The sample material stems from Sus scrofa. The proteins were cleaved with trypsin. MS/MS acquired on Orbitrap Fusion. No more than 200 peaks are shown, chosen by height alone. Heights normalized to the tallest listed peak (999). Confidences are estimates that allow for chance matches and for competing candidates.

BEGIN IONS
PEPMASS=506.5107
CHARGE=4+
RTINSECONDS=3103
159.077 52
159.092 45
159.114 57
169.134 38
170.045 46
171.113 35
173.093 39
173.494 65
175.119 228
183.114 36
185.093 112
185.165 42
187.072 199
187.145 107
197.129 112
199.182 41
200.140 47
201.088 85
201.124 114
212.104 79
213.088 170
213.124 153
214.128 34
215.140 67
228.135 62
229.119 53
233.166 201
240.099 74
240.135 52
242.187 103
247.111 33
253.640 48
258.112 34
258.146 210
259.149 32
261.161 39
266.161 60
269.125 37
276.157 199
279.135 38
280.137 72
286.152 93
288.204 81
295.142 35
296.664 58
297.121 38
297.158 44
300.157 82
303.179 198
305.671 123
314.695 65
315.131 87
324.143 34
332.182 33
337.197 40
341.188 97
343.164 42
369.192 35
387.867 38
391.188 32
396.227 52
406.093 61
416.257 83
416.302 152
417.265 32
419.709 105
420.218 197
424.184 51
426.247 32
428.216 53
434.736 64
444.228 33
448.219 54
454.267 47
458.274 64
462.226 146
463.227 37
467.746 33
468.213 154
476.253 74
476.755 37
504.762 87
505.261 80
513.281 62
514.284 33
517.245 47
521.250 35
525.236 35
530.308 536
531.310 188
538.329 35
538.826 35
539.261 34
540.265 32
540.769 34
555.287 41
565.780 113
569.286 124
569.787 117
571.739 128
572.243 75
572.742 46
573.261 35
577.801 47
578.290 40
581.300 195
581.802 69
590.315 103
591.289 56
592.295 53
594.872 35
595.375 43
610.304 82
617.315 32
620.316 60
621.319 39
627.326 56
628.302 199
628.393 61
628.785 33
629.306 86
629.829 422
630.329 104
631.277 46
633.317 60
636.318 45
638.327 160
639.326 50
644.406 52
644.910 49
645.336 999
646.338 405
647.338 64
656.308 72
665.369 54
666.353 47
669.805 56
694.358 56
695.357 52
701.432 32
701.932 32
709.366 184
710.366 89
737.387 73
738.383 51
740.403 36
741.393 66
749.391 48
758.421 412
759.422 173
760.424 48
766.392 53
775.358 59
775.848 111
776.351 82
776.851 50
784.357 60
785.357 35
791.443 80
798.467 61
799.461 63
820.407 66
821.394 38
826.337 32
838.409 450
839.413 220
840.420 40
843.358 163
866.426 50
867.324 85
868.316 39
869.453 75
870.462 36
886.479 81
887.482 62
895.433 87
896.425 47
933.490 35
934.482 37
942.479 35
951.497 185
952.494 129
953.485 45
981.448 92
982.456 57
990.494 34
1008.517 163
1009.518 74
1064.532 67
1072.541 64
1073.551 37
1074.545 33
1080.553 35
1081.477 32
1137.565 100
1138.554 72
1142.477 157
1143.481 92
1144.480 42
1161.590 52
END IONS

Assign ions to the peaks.
159.077,AD-CO internal
171.113,VA internal
173.093,AE-CO internal
175.119,y1+
187.072,AD internal
200.140,NL-CO internal
201.088,AE internal
201.124,ID-CO internal
228.135,NL internal
229.119,ID internal
240.099,EQ-H2O internal
240.135,SVA-H2O internal
258.112,EQ internal
258.146,SVA internal
259.149,SVA internal iso1
266.161,b2+
280.137,b8+++
286.152,y2-NH3+
297.121,GEQ-H2O internal
300.157,VAE internal
303.179,y2+
315.131,GEQ internal
337.197,b3+
343.164,IDN internal
419.709,b8++
428.216,LGEQ internal
434.736,y7-H2O++
476.253,b9++
476.755,b9++ iso1
504.762,b10++
505.261,b10++ iso1
513.281,y4-NH3+
514.284,y4-NH3+ iso1
521.250,b5-H2O+
530.308,y4+
531.310,y4+ iso1
539.261,b5+
569.286,b11++
569.787,b11++ iso1
620.316,b6-H2O+
621.319,b6-H2O+ iso1
627.326,y5-H2O+
628.302,y5-NH3+
629.306,y5-NH3+ iso1
633.317,b12++
638.327,b6+
639.326,b6+ iso1
645.336,y5+
646.338,y5+ iso1
647.338,y5+ iso2
709.366,b7+
710.366,b7+ iso1
740.403,y6-H2O+
741.393,y6-NH3+
758.421,y6+
759.422,y6+ iso1
760.424,y6+ iso2
820.407,b8-H2O+
821.394,b8-NH3+
838.409,b8+
839.413,b8+ iso1
840.420,b8+ iso2
869.453,y7-NH3+
870.462,y7-NH3+ iso1
886.479,y7+
887.482,y7+ iso1
933.490,b9-H2O+
951.497,b9+
952.494,b9+ iso1
1008.517,b10+
1009.518,b10+ iso1
1072.541,y9+
1073.551,y9+ iso1
1074.545,y9+ iso2
1137.565,b11+

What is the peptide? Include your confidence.
  KHADSVAELGEQIDNLQR (prob. 99%)